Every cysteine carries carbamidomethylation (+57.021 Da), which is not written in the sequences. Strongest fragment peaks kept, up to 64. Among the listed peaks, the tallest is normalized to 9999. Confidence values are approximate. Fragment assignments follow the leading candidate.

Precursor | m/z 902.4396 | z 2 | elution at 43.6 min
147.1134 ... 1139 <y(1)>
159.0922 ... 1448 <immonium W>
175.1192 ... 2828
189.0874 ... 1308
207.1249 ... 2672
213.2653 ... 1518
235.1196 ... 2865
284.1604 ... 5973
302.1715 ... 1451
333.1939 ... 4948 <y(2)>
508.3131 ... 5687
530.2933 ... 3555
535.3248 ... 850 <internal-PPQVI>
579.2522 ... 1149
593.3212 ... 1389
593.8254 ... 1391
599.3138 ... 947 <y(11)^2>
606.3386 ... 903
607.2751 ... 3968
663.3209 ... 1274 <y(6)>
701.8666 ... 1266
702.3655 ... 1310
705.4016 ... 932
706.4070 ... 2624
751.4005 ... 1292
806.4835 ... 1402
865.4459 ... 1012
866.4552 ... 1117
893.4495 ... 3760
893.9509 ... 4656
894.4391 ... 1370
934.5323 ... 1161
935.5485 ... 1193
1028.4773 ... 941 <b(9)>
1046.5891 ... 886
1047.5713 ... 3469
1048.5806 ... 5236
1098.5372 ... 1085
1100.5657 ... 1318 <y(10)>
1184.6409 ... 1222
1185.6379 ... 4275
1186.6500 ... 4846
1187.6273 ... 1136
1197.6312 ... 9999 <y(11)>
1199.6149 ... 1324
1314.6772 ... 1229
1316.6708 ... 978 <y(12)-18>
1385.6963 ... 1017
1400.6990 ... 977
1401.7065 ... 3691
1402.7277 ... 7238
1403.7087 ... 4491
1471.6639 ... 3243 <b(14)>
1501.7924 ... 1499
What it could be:
1. EDQPHPPQVIGSADWK (fairly confident)
PTMs: none
Calculated mass: 1802.8588 Da
Mass error: +3.3 ppm
Matched intensity: 21%
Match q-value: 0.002
Measured neutral mass: 1802.865 Da
Residues whose order the peaks leave open: E1-H5, P7-V9, G11-D14

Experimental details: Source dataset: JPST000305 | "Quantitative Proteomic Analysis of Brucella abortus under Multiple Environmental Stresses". Sample organism: Brucella abortus. The enzyme used for digestion was trypsin. Measurements were performed with Q Exactive as the instrument.